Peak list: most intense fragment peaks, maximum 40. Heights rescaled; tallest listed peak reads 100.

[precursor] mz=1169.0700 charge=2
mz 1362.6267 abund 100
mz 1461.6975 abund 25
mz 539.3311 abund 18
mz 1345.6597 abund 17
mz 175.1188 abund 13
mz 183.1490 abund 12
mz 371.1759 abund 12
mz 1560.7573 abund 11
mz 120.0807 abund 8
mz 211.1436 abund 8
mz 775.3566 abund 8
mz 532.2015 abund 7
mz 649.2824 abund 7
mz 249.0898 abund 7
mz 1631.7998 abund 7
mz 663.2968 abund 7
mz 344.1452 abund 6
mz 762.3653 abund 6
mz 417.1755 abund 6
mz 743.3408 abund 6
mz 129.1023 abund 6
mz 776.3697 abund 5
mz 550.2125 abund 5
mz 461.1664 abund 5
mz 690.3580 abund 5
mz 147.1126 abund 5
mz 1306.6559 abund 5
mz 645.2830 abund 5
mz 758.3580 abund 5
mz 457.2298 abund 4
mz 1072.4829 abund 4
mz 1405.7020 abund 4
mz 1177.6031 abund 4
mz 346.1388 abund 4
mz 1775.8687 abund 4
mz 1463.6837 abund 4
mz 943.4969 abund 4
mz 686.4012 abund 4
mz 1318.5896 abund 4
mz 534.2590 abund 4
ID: TM(+15.99)LQQFAGVPLEQNLQDFNK - speculative; alternatively EEKFDLMVALKTC(+57.02)GSHETNK - speculative
The evidence is split between these peptides.
Observed mass: 2336.125 Da
Assigned peaks (best match): 120.0807 -> imm(F); 129.1023 -> y1-H2O; 147.1126 -> y1; 249.0898 -> b2; 1345.6597 -> y11

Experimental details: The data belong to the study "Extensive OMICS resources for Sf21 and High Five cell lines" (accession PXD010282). Organisms in this study: Spodoptera frugiperda and Trichoplusia ni. Experimental condition: strain: Sf21; material: cells; extract: tryptic peptides, high pH reversed-phase prefractionated; method: MaxQuant Andromeda peak list, HCD FTMS. The protein sample was treated with trypsin for digestion. Multiply charged fragments may be listed at their singly charged m/z, since the data were charge-deconvoluted.